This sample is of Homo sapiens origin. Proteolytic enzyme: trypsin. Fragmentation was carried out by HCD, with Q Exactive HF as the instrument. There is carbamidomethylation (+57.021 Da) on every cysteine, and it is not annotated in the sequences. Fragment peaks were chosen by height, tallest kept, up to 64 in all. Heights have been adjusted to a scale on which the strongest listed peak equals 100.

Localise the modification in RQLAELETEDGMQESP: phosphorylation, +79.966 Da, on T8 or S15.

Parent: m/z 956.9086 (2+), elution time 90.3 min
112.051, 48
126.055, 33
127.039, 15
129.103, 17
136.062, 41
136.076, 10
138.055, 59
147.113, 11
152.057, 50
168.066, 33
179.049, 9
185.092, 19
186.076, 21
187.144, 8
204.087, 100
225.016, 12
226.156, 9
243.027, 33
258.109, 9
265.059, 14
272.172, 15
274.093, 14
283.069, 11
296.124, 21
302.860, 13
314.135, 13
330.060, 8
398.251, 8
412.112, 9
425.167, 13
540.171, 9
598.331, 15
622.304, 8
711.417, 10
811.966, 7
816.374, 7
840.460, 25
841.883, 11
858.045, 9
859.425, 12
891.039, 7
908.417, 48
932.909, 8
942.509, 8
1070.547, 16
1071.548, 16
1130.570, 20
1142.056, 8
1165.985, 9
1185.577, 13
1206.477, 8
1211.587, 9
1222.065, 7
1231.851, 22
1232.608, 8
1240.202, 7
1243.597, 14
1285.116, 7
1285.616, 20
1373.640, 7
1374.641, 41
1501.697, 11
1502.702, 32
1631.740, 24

Assigned site S15: RQLAELETEDGMQES[Phospho]P. What is seen for b9+ at 1070.547, b10+ at 1185.577 and b13+ at 1501.697 fits S15 and does not fit T8.

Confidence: near certain, 99%
Peak identities: y2+ (283.069); y3+ (412.112); y4+ (540.171); b3+ (398.251); b5+ (598.331); b6+ (711.417); b7+ (840.460); b9+ (1070.547); b10+ (1185.577); b12+ (1373.640); b13+ (1501.697); y2-H3PO4+ (185.092); y2-H2O+ (265.059); y3-H3PO4+ (314.135); b9+ 13C (1071.548)